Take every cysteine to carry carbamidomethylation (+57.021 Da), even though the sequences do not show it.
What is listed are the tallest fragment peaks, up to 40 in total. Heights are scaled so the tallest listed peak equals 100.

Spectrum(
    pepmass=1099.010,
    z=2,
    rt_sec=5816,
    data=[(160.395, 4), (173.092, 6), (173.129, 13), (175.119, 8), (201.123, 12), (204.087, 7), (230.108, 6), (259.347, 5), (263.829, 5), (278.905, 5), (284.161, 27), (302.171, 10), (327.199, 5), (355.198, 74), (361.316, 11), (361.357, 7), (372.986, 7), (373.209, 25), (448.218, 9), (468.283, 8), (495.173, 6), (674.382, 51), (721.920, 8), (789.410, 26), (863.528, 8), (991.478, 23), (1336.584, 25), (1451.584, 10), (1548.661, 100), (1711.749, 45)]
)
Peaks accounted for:
173.092,int TA
173.129,a2
175.119,y1
201.123,b2
284.161,b3-H2O
302.171,b3
355.198,b4-H2O
373.209,b4
448.218,y4
468.283,b5-H2O
674.382,y6
789.410,y7
991.478,y9
1336.584,y12
1548.661,y14
1711.749,y15
Best match: SITAIYPDESESDDLIGSER [99%]
Calculated mass: 2196.0070 Da
Share of listed intensity explained: 83%
Bond coverage: 11 of 19
Species: Homo sapiens
Residues whose order the peaks leave open: S1-I2, P7-D8, E9-E11, S12-D13, G17-E19

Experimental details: This one is from Homo sapiens. Sample details: material: lymph node metastasis tissue; clinical group: metastatic melanoma; extract: tryptic peptides, SCX fractionated; method: nano-LC C18, Q Exactive top10 DDA; fraction: SCX fraction 40 mM KCl. Frag. method: HCD.